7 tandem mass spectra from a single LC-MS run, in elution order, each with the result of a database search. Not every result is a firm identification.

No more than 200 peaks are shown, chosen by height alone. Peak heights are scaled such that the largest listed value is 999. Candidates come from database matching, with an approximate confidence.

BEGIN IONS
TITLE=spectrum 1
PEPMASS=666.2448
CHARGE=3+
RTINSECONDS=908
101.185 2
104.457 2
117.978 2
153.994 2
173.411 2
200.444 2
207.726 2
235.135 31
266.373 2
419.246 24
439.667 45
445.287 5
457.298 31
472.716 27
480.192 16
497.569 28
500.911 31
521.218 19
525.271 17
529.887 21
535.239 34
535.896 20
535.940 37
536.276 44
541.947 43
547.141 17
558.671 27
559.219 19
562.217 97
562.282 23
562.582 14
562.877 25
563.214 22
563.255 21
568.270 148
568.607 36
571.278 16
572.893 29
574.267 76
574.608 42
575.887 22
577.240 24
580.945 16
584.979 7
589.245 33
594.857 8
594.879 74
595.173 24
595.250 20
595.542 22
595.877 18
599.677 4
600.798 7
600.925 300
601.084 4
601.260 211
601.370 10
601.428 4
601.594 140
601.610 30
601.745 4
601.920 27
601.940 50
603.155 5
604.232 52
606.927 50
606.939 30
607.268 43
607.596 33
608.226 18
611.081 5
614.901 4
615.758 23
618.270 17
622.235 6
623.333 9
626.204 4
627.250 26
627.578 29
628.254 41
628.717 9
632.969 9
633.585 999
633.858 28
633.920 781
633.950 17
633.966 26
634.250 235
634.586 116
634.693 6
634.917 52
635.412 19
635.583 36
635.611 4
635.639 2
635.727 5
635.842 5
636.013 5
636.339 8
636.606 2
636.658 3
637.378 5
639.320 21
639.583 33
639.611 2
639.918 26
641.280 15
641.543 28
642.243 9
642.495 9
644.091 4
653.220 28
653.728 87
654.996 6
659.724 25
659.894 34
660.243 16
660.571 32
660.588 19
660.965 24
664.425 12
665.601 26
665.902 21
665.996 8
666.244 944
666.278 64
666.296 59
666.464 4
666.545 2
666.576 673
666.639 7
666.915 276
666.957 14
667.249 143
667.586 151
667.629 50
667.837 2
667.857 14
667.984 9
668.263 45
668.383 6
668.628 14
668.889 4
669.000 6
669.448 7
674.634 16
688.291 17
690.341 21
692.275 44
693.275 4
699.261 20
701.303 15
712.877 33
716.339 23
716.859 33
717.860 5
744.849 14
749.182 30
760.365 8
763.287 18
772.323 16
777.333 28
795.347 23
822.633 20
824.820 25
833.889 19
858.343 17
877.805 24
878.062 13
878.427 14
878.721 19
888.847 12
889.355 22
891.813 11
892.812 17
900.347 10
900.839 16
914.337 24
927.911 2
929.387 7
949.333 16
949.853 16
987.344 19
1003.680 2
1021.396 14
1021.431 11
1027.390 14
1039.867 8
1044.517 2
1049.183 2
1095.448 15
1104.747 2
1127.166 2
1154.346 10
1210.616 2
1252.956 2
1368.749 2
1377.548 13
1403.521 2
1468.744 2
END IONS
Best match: unidentified
Precursor neutral mass: 1995.713 Da

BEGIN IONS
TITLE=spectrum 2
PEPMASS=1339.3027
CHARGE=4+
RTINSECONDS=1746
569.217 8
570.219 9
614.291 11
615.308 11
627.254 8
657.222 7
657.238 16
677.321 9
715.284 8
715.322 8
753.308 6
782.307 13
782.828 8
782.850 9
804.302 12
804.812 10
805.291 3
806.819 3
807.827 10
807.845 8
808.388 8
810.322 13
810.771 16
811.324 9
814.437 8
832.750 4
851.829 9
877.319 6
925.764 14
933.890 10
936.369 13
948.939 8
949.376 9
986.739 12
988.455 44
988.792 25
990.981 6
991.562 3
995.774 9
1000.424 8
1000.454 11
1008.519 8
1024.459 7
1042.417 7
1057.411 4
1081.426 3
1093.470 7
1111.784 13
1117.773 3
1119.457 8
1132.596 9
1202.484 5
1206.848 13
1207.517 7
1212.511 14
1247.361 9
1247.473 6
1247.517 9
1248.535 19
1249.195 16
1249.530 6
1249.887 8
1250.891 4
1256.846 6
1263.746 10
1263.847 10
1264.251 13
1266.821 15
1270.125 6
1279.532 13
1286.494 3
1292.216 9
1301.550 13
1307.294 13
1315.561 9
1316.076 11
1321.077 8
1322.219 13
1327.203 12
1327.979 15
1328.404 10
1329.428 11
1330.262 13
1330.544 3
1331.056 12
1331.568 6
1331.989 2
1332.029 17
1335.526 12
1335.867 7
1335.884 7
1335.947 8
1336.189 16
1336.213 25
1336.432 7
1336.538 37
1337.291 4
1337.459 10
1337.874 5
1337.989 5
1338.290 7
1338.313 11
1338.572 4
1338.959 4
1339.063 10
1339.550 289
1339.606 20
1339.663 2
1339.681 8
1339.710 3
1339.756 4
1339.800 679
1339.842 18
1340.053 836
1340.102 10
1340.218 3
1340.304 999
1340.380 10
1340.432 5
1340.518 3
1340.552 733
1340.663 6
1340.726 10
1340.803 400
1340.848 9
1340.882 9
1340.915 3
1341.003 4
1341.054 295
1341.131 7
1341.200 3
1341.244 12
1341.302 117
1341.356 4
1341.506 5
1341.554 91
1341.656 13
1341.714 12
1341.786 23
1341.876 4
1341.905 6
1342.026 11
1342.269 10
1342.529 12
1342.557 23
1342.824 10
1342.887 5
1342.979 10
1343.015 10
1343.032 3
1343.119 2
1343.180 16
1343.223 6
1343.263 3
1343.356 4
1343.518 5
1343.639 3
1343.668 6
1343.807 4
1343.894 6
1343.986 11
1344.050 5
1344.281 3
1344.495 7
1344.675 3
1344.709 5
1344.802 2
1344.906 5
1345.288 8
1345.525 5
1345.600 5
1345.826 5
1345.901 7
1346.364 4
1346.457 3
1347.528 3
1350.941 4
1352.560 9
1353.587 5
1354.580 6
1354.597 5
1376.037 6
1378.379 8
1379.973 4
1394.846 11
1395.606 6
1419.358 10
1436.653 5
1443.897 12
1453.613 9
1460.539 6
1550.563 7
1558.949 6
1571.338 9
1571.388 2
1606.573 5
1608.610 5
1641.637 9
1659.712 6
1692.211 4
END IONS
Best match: not identified
Precursor neutral mass: 5353.182 Da

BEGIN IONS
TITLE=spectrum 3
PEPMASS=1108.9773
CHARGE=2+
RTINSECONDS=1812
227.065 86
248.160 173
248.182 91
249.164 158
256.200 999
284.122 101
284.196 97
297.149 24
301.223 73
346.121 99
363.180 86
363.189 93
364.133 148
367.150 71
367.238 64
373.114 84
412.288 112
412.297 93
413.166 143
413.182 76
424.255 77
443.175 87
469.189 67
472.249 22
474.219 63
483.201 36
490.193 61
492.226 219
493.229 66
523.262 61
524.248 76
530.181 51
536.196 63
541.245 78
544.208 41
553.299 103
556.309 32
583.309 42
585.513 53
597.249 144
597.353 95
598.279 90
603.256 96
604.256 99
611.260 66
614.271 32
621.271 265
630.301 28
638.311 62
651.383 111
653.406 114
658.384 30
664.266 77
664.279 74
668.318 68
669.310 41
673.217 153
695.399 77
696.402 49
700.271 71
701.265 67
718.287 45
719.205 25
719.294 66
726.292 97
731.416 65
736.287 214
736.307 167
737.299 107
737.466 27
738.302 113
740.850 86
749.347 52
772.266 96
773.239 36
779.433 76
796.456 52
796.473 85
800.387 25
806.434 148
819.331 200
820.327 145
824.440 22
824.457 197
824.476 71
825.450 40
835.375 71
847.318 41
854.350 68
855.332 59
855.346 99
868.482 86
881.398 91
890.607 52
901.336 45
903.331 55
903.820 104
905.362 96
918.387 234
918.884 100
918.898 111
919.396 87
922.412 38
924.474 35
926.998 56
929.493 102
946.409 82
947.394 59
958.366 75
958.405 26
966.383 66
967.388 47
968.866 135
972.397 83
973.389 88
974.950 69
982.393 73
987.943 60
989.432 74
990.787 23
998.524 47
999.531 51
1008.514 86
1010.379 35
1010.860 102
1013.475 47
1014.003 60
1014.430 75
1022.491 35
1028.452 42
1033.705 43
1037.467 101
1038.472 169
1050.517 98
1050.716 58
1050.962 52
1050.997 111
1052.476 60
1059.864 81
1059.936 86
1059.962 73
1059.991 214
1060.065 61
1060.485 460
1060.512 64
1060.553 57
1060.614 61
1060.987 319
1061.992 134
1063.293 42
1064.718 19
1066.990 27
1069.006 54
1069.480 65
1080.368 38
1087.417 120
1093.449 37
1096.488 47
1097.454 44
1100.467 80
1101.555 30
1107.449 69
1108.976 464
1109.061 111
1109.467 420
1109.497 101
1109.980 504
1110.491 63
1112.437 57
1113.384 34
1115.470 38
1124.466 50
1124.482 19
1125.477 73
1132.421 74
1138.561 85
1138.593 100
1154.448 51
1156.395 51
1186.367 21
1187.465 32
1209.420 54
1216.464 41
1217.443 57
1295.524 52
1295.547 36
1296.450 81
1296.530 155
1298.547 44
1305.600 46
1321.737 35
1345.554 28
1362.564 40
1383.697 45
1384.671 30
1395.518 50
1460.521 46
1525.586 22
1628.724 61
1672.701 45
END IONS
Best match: unknown
Precursor neutral mass: 2215.940 Da

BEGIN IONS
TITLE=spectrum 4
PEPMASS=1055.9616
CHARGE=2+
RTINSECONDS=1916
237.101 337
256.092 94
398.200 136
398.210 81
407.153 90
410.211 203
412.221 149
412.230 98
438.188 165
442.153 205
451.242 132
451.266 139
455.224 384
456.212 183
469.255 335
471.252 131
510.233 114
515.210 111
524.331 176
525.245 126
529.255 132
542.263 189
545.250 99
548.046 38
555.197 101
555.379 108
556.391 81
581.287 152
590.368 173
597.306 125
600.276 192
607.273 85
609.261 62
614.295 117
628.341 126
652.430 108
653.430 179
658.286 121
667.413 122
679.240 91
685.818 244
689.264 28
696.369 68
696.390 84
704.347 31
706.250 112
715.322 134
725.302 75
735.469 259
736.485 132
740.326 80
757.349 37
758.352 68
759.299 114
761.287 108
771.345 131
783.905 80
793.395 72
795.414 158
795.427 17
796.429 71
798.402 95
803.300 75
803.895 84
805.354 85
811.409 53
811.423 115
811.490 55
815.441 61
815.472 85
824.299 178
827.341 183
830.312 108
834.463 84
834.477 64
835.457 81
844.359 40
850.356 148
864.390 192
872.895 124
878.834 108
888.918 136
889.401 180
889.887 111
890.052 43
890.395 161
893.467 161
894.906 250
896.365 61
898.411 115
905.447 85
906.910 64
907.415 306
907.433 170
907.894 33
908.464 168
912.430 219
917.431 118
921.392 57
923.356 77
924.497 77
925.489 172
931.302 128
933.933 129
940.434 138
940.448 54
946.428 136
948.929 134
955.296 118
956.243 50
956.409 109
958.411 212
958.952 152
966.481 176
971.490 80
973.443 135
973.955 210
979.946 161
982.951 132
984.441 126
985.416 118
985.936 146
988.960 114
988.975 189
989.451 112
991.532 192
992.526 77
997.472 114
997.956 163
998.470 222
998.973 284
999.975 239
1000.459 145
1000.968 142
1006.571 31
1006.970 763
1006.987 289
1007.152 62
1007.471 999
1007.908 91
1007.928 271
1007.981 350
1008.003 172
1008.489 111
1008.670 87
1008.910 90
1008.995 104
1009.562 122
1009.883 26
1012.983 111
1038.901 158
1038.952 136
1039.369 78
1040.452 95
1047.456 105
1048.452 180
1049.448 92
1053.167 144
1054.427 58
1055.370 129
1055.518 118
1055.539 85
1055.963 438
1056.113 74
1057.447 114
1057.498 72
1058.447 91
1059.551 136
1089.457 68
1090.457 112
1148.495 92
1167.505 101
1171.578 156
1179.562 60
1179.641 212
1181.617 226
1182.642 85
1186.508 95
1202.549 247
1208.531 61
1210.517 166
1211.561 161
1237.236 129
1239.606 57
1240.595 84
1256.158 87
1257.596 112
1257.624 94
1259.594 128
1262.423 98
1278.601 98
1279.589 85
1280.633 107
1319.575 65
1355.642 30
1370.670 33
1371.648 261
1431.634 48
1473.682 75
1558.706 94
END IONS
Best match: S(ph)LSQGSTNSNMLDVQGGAHK
Assignment confidence: more likely than not, 70%
Not ruled out: SLSQGSTNS(ph)NMLDVQGGAHK, less likely, 10%
Precursor neutral mass: 2109.909 Da
Annotated peaks (first sequence): 398.200 b4-98 | 412.230 y4 | 455.224 b5-98 | 469.255 y5 | 542.263 b6-98 | 597.306 y6 | 685.818 y13(2+) | 696.369 y7 | 757.349 b8-98 | 771.345 y15-17(2+) | 793.395 y8-18 | 811.409 y8 | 906.910 y18-18(2+) | 907.415 y18-17(2+) | 924.497 y9 | 933.933 b19-98(2+) | 958.411 b10-98 | 1006.970 precursor-98(2+) | 1007.471 precursor-98(2+) iso1 | 1007.981 precursor-98(2+) iso2 | 1008.489 precursor-98(2+) iso3 | 1039.369 b10-17 | 1047.456 precursor-17(2+) | 1055.963 precursor(2+) | 1089.457 b11-98 | 1202.549 b12-98 | 1370.670 y13 | 1558.706 y15

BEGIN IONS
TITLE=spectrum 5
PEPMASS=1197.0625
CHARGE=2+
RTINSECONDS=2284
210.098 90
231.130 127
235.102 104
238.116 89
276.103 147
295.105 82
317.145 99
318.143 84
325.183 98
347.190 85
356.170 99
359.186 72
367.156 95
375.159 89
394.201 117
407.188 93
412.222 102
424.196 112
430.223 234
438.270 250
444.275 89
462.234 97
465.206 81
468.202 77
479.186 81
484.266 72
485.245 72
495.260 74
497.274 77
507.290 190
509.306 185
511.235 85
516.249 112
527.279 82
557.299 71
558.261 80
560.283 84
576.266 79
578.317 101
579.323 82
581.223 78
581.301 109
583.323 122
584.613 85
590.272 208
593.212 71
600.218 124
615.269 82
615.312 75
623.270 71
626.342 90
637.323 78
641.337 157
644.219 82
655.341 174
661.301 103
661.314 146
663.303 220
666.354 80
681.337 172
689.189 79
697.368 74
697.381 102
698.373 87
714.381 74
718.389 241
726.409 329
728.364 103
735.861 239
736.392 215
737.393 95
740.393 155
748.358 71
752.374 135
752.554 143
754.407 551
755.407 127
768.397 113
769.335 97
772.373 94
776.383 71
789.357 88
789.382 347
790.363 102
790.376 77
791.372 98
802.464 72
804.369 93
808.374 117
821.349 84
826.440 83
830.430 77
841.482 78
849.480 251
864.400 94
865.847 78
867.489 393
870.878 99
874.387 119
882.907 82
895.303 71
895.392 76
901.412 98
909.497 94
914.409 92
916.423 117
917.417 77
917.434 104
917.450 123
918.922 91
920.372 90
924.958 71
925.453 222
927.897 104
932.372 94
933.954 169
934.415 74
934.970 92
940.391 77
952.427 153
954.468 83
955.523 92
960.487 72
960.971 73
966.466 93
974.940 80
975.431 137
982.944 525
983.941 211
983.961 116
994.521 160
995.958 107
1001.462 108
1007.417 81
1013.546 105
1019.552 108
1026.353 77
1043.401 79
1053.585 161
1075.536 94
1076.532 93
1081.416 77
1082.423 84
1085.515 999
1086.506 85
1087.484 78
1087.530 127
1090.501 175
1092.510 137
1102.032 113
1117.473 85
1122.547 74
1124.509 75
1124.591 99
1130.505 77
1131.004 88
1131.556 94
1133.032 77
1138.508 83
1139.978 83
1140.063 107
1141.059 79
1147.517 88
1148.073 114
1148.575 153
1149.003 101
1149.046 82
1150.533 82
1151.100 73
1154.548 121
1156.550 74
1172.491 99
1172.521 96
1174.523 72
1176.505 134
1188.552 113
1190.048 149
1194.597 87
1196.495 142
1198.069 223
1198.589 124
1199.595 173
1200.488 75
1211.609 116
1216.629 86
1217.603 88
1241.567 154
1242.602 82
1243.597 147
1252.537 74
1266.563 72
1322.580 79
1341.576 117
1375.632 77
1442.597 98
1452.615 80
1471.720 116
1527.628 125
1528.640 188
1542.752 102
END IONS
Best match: unassigned
Precursor neutral mass: 2392.110 Da

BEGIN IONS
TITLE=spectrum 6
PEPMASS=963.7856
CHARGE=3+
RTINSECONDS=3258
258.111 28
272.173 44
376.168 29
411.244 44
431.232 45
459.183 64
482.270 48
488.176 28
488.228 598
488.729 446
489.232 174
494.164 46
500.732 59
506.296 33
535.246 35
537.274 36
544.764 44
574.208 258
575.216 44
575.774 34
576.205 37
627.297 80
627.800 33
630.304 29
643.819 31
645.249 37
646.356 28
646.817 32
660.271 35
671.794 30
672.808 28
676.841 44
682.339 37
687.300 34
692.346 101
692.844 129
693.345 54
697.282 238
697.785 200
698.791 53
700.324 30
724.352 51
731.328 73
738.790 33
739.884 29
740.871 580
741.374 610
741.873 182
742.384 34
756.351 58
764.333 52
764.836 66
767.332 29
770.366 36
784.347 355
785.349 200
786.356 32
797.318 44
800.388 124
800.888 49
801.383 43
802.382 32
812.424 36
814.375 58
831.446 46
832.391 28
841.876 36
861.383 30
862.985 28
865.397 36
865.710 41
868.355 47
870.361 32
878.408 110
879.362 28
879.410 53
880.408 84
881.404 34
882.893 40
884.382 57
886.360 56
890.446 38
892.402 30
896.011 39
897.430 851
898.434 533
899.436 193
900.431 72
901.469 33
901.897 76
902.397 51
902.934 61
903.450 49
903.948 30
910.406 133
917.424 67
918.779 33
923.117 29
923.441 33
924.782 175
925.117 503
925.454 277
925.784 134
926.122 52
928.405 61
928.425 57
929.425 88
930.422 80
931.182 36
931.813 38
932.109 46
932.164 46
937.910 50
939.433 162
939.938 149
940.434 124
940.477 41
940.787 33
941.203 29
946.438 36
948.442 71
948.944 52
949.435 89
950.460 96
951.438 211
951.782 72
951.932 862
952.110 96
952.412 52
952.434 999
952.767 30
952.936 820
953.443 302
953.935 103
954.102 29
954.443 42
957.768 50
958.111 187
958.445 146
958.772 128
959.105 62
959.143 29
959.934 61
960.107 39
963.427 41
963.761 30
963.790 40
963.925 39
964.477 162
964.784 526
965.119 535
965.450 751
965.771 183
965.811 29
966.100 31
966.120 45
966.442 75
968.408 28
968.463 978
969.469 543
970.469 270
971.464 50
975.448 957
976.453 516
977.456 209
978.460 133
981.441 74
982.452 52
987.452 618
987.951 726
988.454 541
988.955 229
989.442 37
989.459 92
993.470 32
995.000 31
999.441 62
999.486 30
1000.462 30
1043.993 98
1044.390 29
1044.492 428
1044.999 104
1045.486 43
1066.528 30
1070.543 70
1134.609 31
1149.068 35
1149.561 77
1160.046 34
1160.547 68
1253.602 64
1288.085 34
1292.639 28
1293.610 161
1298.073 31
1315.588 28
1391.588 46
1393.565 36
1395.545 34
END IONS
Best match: no reliable match
Precursor neutral mass: 2888.335 Da

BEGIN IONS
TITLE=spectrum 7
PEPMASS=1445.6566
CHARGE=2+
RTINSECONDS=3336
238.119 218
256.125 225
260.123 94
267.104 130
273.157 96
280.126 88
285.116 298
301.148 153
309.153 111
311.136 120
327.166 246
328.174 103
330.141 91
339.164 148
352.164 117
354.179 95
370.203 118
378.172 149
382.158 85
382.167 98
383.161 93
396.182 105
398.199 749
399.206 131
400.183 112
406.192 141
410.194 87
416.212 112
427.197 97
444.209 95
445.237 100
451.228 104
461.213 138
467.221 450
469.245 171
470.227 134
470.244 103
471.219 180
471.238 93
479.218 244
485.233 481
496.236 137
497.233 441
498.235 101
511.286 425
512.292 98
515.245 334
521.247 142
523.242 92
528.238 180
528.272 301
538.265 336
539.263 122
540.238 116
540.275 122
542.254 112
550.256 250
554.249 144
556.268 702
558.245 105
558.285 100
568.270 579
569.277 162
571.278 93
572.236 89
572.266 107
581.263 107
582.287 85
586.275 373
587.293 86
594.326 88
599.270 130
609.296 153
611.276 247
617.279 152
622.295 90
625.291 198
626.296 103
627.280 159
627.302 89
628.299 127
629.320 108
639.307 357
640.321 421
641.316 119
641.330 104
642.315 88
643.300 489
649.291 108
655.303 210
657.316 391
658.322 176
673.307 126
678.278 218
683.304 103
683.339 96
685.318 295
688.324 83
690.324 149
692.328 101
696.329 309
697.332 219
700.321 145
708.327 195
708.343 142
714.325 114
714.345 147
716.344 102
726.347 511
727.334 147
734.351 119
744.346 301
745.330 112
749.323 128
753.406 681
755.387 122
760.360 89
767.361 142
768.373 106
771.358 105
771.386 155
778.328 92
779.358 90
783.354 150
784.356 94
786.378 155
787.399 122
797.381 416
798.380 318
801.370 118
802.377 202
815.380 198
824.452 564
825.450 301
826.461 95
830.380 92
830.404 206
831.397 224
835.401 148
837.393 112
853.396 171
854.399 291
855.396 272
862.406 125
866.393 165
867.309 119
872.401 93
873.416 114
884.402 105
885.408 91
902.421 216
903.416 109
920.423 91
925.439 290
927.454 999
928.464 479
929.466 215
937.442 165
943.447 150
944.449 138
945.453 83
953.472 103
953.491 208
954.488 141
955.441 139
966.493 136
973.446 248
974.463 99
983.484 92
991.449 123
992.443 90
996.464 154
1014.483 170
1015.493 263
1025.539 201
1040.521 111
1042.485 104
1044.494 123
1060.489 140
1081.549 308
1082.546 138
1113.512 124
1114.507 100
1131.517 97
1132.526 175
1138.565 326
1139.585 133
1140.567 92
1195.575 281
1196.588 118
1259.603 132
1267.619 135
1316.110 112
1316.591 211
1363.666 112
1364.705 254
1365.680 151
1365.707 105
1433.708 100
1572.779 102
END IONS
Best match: unidentified
Precursor neutral mass: 2889.299 Da

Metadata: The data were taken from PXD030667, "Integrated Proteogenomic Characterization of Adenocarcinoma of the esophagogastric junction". Sample organism: Homo sapiens. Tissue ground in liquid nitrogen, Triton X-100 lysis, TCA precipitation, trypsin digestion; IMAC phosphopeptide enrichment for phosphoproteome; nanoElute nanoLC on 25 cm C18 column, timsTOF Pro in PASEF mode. The enzyme used for digestion was trypsin.